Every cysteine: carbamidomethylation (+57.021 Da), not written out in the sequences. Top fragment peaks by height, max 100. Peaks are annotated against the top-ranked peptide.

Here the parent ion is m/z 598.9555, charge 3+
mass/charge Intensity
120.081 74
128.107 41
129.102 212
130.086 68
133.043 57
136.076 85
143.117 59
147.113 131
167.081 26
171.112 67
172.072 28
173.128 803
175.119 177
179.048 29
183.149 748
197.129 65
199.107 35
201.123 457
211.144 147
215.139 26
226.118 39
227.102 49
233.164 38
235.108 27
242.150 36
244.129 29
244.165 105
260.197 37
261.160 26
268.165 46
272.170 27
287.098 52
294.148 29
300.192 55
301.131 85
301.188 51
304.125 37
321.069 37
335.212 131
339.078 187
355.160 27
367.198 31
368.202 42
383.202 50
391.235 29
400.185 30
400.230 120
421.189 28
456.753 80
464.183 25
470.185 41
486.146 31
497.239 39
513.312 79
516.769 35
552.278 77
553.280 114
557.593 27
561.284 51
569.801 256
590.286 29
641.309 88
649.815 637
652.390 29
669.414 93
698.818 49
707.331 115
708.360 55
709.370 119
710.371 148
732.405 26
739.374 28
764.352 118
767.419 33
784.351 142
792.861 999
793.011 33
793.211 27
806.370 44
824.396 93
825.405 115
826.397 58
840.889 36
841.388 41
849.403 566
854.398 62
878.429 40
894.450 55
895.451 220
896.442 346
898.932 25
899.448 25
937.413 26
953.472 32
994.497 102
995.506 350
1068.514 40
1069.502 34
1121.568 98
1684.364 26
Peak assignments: 175.119 y1 +R | 400.230 y3 +PQ | 513.312 y4 +L | 669.414 y5 +R | 335.212 y5(2+) | 456.753 y7(2+) +QD | 569.801 y9(2+) +PE | 649.815 y10(2+) +C | 707.331 y11(2+) +D | 764.352 y12(2+) +N | 792.861 y13(2+) +G | 849.403 y14(2+) +L | 211.144 b2 +PL | 268.165 b3 +G | 497.239 b5 +ND | 383.202 y3-NH3 | 652.390 y5-NH3 | 767.419 y6-NH3 | 1121.568 y9-NH3 | 561.284 y9-NH3(2+) | 641.309 y10-NH3(2+) | 698.818 y11-NH3(2+) | 784.351 y13-NH3(2+) | 840.889 y14-NH3(2+) | 183.149 a2 | 143.117 LG-CO internal | 171.112 LG internal | 172.072 GN internal | 199.107 PE-CO internal | 226.118 PQ internal | 227.102 PE internal | 287.098 GND internal | 355.160 PEQ internal | 400.185 LGND internal | 470.185 PEQD internal | 739.374 PEQDRL internal | 133.043 C(cam) immonium | 841.388 y14-NH3(2+) M+1
ID: PLGNDCPEQDRLPQR
Conf.: very strong, 99%
Mods: only the fixed ones | Elemental formula: C73H119N25O26S | Theoretical neutral mass: 1793.8479 Da | Matched intensity: 50% | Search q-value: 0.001 | Organism: Homo sapiens | Precursor neutral mass: 1793.845 Da | Peptide ends: one end was not made by the enzyme | Stretches of unproven order: P7-E8, Q9-D10, P13-Q14

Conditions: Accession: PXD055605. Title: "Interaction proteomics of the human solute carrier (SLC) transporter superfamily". The sample was obtained from Homo sapiens. The sample: strain: HEK 293 Jump In T-REx; material: cells; genotype: overexpression of strep-HA-tagged SLC15A3; treatment: doxycycline induction; dose: 1 µg/mL doxycycline; time: 24 h induction; medium: high-glucose DMEM with 10% FBS; extract: StrepTactin affinity purification. Cleaved with trypsin. Spectra were recorded on Q Exactive using HCD fragmentation.